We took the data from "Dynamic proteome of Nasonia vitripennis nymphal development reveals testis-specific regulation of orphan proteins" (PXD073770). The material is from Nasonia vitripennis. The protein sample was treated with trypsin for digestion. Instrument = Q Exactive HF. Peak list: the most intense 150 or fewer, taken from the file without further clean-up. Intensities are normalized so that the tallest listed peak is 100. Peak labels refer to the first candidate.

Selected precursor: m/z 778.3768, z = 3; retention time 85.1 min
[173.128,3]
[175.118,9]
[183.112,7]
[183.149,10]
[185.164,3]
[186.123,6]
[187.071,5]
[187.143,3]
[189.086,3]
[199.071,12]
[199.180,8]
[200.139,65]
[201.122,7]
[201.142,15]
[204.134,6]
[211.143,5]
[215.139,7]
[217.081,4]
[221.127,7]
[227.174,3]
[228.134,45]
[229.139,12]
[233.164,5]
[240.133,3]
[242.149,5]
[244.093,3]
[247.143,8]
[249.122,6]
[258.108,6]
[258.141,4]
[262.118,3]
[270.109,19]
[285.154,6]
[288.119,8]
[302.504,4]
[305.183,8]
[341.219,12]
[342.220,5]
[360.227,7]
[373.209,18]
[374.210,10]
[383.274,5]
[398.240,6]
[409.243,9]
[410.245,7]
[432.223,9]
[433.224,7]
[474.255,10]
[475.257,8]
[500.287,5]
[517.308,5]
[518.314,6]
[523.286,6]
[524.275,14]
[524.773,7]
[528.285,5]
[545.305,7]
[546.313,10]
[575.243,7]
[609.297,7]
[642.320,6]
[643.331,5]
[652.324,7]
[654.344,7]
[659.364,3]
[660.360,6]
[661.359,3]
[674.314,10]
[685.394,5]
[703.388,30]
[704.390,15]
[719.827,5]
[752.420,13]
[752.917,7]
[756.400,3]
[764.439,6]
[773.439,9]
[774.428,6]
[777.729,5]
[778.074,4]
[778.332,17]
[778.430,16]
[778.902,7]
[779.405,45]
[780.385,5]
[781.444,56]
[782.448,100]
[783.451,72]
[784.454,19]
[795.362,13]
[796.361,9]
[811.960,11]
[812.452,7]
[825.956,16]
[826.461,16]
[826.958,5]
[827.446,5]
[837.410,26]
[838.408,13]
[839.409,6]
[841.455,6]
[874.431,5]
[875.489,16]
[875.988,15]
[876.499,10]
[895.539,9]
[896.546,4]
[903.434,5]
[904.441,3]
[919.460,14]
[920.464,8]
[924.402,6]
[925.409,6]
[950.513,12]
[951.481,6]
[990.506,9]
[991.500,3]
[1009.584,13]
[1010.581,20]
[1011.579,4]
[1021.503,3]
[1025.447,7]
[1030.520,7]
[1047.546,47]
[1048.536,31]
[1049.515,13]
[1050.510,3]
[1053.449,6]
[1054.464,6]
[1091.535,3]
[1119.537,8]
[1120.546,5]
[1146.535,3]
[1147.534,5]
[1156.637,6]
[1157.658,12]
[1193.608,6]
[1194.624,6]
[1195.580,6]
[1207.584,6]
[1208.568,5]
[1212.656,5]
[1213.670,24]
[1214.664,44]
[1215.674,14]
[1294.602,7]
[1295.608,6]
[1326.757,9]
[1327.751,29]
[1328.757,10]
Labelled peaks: y2-H2O (186.123); a2 (189.086); b2-H2O (199.071); y2 (204.134); b2 (217.081); b3-H2O (270.109); b3 (288.119); y3 (305.183); y5 (523.286); y10^2 (524.275); y10^2 13C (524.773); b6-H2O (575.243); y6 (652.324); b7-H2O (674.314); y7 (780.385); y8 (837.410); y8 13C (838.408); y8 13C2 (839.409); b9-H2O (874.431); b10-H2O (1021.503); y10-NH3 (1030.520); y10 (1047.546); y11 (1207.584); y12 (1294.602); y12 13C (1295.608)
Proposed sequence: DTAFGTVVTFSC(+57.02)PLGQEFATGK (99%)
Theoretical neutral mass: 2332.1045 Da; Precursor mass error: +1.7 ppm; Share of listed intensity explained: 15%; Bond coverage: 11 of 21; Neutral mass: 2332.109 Da; Residues whose order the peaks leave open: D1-T2, F4-F10, P13-L14, F18-A19, G21-K22
Another precursor seems to contribute: NILGFNIPPLTPEK, charge 2, m/z 776.94; its peaks: b2 (228.134); b3 (341.219); y3 (373.209); b4 (398.240); y4 (474.255); b5 (545.305); y7 (781.444); y11 (1212.656)